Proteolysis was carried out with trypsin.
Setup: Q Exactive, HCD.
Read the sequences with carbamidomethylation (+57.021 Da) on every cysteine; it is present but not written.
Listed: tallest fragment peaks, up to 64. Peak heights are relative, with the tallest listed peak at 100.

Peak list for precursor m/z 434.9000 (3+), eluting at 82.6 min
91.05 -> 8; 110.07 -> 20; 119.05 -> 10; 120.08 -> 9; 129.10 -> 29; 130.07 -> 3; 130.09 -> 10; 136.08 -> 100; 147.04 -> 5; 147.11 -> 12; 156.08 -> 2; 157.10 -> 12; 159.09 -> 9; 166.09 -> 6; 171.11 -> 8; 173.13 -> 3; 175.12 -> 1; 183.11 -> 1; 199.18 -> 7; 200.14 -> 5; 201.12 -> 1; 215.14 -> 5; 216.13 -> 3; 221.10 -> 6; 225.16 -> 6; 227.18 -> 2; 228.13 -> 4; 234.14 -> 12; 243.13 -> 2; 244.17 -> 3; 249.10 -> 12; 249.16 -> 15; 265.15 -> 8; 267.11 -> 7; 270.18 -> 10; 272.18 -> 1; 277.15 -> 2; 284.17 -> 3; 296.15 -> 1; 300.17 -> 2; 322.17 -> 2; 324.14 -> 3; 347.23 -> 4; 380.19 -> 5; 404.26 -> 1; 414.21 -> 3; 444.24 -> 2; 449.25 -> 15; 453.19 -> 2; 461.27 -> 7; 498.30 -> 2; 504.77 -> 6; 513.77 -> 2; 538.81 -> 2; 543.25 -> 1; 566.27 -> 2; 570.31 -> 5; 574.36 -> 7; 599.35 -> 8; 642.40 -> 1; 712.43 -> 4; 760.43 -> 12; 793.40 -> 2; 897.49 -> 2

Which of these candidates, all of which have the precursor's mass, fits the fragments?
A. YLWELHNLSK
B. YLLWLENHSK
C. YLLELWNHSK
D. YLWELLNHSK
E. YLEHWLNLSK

E.

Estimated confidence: 99%
Fragment ions:
mz,ion
110.07,immonium H
129.10,y1-H2O
130.09,y1-NH3
136.08,immonium Y
147.11,y1
159.09,immonium W
173.13,internal LS-CO
183.11,internal LS-H2O
200.14,internal LN-CO
201.12,internal LS
215.14,internal LE-CO
216.13,y2-H2O
228.13,internal LN
234.14,y2
243.13,internal LE
249.10,internal EH-H2O
249.16,a2
267.11,internal EH
272.18,internal WL-CO
277.15,b2
296.15,internal HW-CO
300.17,internal WL
324.14,internal HW
347.23,y3
380.19,internal LEH
414.21,internal WLN
444.24,y4-NH3
449.25,y7^2
453.19,internal EHW
461.27,y4
504.77,y8-H2O^2
513.77,y8^2
543.25,b4
570.31,y9^2
574.36,y5
760.43,y6
897.49,y7